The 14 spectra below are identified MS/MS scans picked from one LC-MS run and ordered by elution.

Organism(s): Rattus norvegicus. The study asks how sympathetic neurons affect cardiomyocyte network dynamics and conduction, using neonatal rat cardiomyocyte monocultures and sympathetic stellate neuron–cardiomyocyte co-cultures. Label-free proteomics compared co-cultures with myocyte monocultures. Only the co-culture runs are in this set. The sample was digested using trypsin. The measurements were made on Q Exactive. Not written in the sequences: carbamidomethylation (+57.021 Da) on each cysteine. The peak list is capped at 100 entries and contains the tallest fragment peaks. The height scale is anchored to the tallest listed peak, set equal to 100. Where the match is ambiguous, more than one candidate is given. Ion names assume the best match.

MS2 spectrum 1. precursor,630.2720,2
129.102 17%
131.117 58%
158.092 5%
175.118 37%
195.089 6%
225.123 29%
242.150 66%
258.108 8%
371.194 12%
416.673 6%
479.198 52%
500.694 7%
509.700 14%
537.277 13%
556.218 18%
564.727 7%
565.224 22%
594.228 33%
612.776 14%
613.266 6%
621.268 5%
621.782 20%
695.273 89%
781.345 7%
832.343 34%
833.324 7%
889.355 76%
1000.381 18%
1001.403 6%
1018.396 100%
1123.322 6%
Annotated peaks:
mz,ion
175.118,y1
479.198,y4
594.228,y5
695.273,y6
832.343,y7
416.673,y7++
889.355,y8
1018.396,y9
509.700,y9++
242.150,b2
371.194,b3
781.345,b7
158.092,y1-NH3
1000.381,y9-H2O
500.694,y9-H2O++
564.727,y10-H2O++
565.224,y10-NH3++
225.123,b2-NH3
621.268,precursor-H2O++
195.089,internal-GH
258.108,internal-QE
Likeliest peptide: LQEGHTDCSGR
Confidence: 0.99
Runners-up: -
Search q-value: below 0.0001
From protein: Scavenger receptor cysteine-rich type 1 protein M130 (Cd163, A0A0G2JVY2)
Organism: Rattus norvegicus

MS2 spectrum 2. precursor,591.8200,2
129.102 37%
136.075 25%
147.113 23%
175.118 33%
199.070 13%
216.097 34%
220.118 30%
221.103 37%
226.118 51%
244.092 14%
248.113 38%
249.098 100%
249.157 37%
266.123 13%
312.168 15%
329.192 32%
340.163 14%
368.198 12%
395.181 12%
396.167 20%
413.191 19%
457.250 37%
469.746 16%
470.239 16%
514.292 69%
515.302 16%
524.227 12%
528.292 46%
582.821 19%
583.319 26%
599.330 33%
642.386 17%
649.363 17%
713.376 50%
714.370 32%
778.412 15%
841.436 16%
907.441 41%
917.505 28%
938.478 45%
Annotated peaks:
mz,ion
147.113,y1
514.292,y5
642.386,y6
917.505,y8
266.123,b2
413.191,b3
129.102,y1-H2O
248.113,b2-H2O
249.098,b2-NH3
395.181,b3-H2O
396.167,b3-NH3
524.227,b4-NH3
582.821,precursor-H2O++
583.319,precursor-H2O++ iso1
Likeliest peptide: QHFQKPGNVK
Confidence: 0.99
Runners-up: -
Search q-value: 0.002
From protein: MICOS complex subunit (Apoo, M0R7V3)
Organism: Rattus norvegicus

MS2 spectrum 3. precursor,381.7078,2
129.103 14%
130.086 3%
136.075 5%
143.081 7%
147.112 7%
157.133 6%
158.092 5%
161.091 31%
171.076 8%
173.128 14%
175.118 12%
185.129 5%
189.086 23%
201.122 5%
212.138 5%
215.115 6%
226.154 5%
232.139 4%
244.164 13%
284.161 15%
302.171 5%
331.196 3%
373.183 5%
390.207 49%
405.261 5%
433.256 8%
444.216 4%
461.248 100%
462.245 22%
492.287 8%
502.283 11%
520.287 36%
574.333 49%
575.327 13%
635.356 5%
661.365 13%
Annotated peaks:
mz,ion
175.118,y1
232.139,y2
390.207,y4
461.248,y5
574.333,y6
661.365,y7
189.086,b2
302.171,b3
158.092,y1-NH3
215.115,y2-NH3
373.183,y4-NH3
444.216,y5-NH3
171.076,b2-H2O
284.161,b3-H2O
161.091,a2
157.133,internal-LA-CO
173.128,internal-SL-CO
185.129,internal-LA
201.122,internal-SL
Likeliest peptide: TSLAGTGR
Confidence: 0.99
Runners-up: -
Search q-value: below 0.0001
From protein: Myosin-binding protein C, cardiac-type (Mybpc3, P56741)
Organism: Rattus norvegicus

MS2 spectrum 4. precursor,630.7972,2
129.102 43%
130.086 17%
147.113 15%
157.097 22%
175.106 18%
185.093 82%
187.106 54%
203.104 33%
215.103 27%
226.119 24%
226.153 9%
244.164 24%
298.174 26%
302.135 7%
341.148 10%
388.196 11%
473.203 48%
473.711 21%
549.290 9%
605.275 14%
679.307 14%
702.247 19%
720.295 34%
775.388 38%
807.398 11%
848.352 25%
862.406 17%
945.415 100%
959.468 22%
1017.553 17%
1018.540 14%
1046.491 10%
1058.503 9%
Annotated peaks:
mz,ion
147.113,y1
549.290,y5
775.388,y7
388.196,y7++
862.406,y8
959.468,y9
1046.491,y10
215.103,b2
302.135,b3
129.102,y1-H2O
130.086,y1-NH3
187.106,a2
Likeliest peptide: DVSPSPETETAK
Confidence: 0.95
Runners-up: -
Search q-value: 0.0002
From protein: Microtubule-associated protein 4 (Map4, Q5M7W5)
Organism: Rattus norvegicus
Likely also present: TTLPQDCSNPK [z=2] - b2 203.104, y2 244.164, y5 605.275, y6 720.295, y7 848.352, y8 945.415

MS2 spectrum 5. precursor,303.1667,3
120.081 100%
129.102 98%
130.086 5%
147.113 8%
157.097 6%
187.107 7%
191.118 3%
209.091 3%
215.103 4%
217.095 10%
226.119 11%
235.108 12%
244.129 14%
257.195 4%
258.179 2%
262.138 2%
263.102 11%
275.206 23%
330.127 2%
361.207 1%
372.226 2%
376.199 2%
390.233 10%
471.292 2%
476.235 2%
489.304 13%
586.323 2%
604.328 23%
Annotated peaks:
mz,ion
147.113,y1
275.206,y2
390.233,y3
489.304,y4
604.328,y5
376.199,y6++
157.097,b2
130.086,y1-NH3
257.195,y2-H2O
258.179,y2-NH3
372.226,y3-H2O
187.107,y3-NH3++
471.292,y4-H2O
586.323,y5-H2O
129.102,a2
215.103,internal-DV
235.108,internal-FD-CO
244.129,internal-DK
263.102,internal-FD
330.127,internal-DVD
120.081,immonium F
Likeliest peptide: GVFDVDKK
Confidence: 0.99
Runners-up: -
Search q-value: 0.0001
From protein: Succinyl-CoA:3-ketoacid coenzyme A transferase 1, mitochondrial (Oxct1, B2GV06)
Organism: Rattus norvegicus

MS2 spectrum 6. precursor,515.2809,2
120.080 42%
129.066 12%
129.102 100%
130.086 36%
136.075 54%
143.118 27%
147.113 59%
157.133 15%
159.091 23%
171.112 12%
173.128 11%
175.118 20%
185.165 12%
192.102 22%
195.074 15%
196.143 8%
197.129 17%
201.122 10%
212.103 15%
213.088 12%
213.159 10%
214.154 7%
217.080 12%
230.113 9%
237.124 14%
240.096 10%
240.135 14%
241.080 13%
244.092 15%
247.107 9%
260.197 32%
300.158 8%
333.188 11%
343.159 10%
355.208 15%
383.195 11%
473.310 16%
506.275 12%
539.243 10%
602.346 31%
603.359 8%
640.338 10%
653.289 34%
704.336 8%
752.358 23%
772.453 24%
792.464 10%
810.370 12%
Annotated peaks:
mz,ion
147.113,y1
260.197,y2
473.310,y4
602.346,y5
772.453,y7
129.102,y1-H2O
130.086,y1-NH3
240.096,b2-H2O
241.080,b2-NH3
539.243,b5-H2O
653.289,b6-H2O
752.358,b7-H2O
230.113,a2
506.275,precursor-H2O++
300.158,internal-EGL
343.159,internal-ENV
Likeliest peptide: QEGLENVLK
Confidence: 0.99
Runners-up: -
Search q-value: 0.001
From protein: Junction plakoglobin (Jup, Q6P0K8)
Organism: Rattus norvegicus

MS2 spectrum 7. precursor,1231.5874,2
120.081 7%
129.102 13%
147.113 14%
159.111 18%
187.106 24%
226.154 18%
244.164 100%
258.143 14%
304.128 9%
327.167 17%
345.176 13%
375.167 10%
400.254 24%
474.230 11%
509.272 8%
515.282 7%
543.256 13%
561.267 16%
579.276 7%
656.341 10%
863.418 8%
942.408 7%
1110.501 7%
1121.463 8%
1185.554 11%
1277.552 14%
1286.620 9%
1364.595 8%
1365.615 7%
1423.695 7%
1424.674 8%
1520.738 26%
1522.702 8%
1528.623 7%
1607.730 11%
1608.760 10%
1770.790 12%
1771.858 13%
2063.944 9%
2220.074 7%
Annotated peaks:
mz,ion
147.113,y1
244.164,y2
400.254,y4
515.282,y5
863.418,y8
1185.554,y11
1286.620,y12
1423.695,y13
1520.738,y14
1607.730,y15
1770.790,y16
187.106,b2
258.143,b3
345.176,b4
579.276,b6
129.102,y1-H2O
226.154,y2-H2O
327.167,b4-H2O
474.230,b5-H2O
561.267,b6-H2O
159.111,a2
120.081,immonium F
Likeliest peptide: SVASFSIYSPHTGHQGYQDGVPK
Confidence: 0.99
Runners-up: -
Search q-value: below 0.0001

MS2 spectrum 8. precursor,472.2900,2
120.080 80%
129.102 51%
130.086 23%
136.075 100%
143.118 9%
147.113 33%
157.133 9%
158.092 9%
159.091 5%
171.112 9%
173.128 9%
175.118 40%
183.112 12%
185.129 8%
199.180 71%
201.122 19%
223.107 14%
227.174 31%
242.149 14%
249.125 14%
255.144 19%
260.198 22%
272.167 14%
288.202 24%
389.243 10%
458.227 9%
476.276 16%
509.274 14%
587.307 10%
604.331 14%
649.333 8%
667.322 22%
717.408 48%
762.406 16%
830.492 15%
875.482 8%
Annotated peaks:
mz,ion
147.113,y1
260.198,y2
389.243,y3
476.276,y4
604.331,y5
717.408,y6
830.492,y7
227.174,b2
129.102,y1-H2O
130.086,y1-NH3
587.307,y5-NH3
199.180,a2
458.227,internal-LQSE
Likeliest peptide: ILLQSELK
Confidence: 0.90
Runners-up: -
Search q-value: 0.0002
From protein: Rho-associated protein kinase 1 (Rock1, Q63644)
Organism: Rattus norvegicus

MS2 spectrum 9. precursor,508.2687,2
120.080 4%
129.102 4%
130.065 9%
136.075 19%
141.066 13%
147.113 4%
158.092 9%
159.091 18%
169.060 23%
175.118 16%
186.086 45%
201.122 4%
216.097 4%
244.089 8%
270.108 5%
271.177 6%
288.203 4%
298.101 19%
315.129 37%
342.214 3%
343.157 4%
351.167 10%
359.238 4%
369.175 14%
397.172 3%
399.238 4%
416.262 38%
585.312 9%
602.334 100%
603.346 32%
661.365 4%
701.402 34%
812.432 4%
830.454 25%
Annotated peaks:
mz,ion
175.118,y1
288.203,y2
359.238,y3
416.262,y4
602.334,y5
701.402,y6
830.454,y7
186.086,b2
315.129,b3
271.177,y2-NH3
342.214,y3-NH3
399.238,y4-NH3
585.312,y5-NH3
812.432,y7-H2O
169.060,b2-NH3
298.101,b3-NH3
397.172,b4-NH3
158.092,a2
343.157,internal-NEV
159.091,immonium W
Likeliest peptide: ANEVWGALR
Confidence: 0.99
Runners-up: -
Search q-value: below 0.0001

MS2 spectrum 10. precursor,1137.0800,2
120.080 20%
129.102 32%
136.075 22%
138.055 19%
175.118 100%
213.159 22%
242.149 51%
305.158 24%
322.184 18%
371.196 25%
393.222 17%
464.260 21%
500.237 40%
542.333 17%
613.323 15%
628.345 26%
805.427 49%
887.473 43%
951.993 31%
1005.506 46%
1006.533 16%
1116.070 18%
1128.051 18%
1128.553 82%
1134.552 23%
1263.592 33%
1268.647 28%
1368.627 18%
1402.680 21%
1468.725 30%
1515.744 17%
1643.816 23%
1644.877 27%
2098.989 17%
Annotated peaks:
mz,ion
175.118,y1
322.184,y2
393.222,y3
464.260,y4
805.427,y7
1005.506,y9
1134.552,y10
1263.592,y11
887.473,y15++
951.993,y16++
242.149,b2
371.196,b3
500.237,b4
613.323,b5
1268.647,b10
1468.725,b12
305.158,y2-NH3
1402.680,y12-NH3
1515.744,y13-NH3
1643.816,y14-NH3
1128.553,precursor-NH3++
120.080,immonium F
Likeliest peptide: LQEEIQLREEAENNLAAFR
Confidence: 0.99
Runners-up: -
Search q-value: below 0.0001
From protein: Desmin (Des, P48675)
Organism: Rattus norvegicus

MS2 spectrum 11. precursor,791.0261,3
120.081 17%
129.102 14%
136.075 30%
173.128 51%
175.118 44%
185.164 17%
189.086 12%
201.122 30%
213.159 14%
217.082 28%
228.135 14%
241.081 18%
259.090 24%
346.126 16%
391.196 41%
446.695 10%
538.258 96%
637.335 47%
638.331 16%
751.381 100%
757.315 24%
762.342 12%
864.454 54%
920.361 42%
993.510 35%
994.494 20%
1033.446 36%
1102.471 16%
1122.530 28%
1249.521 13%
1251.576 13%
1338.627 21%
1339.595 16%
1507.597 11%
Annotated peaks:
mz,ion
175.118,y1
391.196,y3
538.258,y4
637.335,y5
751.381,y6
864.454,y7
993.510,y8
1122.530,y9
1251.576,y10
1338.627,y11
201.122,b2
757.315,b7
920.361,b8
1033.446,b9
1249.521,b11
1507.597,b13
1102.471,b10-H2O
173.128,a2
189.086,internal-SE-CO
217.082,internal-SE
228.135,internal-LN
241.081,internal-EE-H2O
259.090,internal-EE
120.081,immonium F
136.075,immonium Y
Likeliest peptide: TVMAHGCYLSEEELNVFSER
Confidence: 0.99
Runners-up: -
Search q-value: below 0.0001
From protein: Guanine deaminase (Gda, Q9WTT6)
Organism: Rattus norvegicus

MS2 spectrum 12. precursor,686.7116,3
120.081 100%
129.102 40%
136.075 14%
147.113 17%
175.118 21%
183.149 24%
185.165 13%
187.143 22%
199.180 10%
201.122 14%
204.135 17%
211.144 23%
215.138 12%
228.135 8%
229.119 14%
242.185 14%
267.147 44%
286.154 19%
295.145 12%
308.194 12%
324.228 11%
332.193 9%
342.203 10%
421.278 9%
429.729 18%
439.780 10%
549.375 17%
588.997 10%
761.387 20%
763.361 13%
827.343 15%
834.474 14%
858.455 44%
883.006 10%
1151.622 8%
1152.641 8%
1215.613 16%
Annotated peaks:
mz,ion
147.113,y1
204.135,y2
332.193,y3
761.387,y7
858.455,y8
429.729,y8++
1215.613,y11
295.145,b2
129.102,y1-H2O
1151.622,y11-CH4SO
267.147,a2
183.149,internal-PI-CO
211.144,internal-PI
242.185,internal-LK
324.228,internal-PIL
421.278,internal-PPIL
549.375,internal-PPILK
120.081,immonium F
Likeliest peptide: FFPPILKPM[Oxidation]LPPNAFQGK
Confidence: 0.90
Runners-up: -
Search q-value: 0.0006
From protein: 2,4-dienoyl-CoA reductase [(3E)-enoyl-CoA-producing], mitochondrial (Decr1, Q64591)
Organism: Rattus norvegicus

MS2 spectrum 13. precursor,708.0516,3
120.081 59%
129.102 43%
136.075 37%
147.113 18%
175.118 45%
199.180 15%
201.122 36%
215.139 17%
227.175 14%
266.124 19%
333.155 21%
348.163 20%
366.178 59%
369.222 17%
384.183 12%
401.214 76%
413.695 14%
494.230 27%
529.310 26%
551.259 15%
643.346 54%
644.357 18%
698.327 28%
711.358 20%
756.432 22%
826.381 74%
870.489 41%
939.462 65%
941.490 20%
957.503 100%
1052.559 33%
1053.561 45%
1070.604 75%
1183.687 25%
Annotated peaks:
mz,ion
175.118,y1
401.214,y3
529.310,y4
643.346,y5
756.432,y6
870.489,y7
957.503,y8
1070.604,y9
1183.687,y10
366.178,b3
494.230,b4
551.259,b5
698.327,b6
826.381,b7
413.695,b7++
939.462,b8
1052.559,b9
384.183,y3-NH3
1053.561,y9-NH3
348.163,b3-H2O
201.122,a2
199.180,internal-LL-CO
227.175,internal-LL
266.124,internal-HQ
333.155,internal-QGF
120.081,immonium F
Likeliest peptide: DLHQGFQLLLSNLNKPER
Confidence: 0.99
Runners-up: -
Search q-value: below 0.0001
From protein: Serpin family B member 9 (Serpinb9, A0A8I6A0T8)
Organism: Rattus norvegicus

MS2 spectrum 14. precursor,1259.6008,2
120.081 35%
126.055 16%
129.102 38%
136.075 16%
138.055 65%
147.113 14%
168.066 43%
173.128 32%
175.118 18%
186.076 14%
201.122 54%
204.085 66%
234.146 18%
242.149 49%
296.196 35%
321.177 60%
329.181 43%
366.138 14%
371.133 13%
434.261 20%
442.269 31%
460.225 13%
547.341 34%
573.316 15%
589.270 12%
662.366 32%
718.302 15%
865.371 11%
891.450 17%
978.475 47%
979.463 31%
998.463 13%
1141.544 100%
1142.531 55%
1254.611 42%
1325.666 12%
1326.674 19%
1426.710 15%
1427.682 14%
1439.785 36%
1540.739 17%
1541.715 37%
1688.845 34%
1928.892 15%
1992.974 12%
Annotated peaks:
mz,ion
147.113,y1
234.146,y2
321.177,y3
434.261,y4
547.341,y5
662.366,y6
891.450,y8
1141.544,y10
1254.611,y11
1325.666,y12
1426.710,y13
201.122,b2
442.269,b4
573.316,b5
978.475,b8
1540.739,b13
129.102,y1-H2O
1928.892,y17-NH3
296.196,b3-H2O
173.128,a2
242.149,internal-LQ
329.181,internal-SLQ
460.225,internal-SLQM
120.081,immonium F
136.075,immonium Y
1326.674,y12 iso1
Likeliest peptide: ISLQMEEFNTAIYSNDDLLSSK
Confidence: 0.99
Runners-up: -
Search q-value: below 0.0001
From protein: Reticulon-4 (Rtn4, Q9JK11)
Organism: Rattus norvegicus